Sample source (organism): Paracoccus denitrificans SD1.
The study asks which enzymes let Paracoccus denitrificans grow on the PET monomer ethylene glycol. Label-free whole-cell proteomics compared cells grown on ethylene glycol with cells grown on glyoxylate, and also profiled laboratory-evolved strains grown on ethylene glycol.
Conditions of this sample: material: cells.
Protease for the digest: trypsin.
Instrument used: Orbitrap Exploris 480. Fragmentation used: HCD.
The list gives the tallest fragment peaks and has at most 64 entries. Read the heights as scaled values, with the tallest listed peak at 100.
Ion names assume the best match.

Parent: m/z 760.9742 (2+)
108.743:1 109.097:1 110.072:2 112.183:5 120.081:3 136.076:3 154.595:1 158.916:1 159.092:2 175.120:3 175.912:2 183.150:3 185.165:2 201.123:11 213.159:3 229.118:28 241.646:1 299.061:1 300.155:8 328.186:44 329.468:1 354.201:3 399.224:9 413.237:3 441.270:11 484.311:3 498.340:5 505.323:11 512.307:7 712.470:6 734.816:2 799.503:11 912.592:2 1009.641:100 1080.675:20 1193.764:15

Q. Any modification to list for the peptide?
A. No, nothing to report.

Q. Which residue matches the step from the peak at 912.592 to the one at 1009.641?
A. The residue matching the gap of 97.049 is proline (P), residue mass 97.053.

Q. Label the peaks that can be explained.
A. 175.120 -> y1 +R, 498.340 -> y4 +PLL, 712.470 -> y6 +TL, 799.503 -> y7 +S, 912.592 -> y8 +L, 1009.641 -> y9 +P, 505.323 -> y9(2+), 1080.675 -> y10 +A, 1193.764 -> y11 +L, 229.118 -> b2 +DL, 328.186 -> b3 +V, 441.270 -> b4 +L, 512.307 -> b5 +A, 201.123 -> a2, 484.311 -> a5, 185.165 -> int. LV-28, 213.159 -> int. LV, 399.224 -> int. PLST

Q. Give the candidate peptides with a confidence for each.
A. DLVLAPLSTLPLLR
ID confidence: 99%

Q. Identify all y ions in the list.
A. y1, y4, y6, y7, y8, y9, y10 and y11.

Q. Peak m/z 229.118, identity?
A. m/z 229.118: b2, the first 2 residues (DL), charge 1+.

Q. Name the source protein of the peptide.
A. Monooxygenase, FAD-binding protein (Pden_3613, A1B836), residues 356 to 369.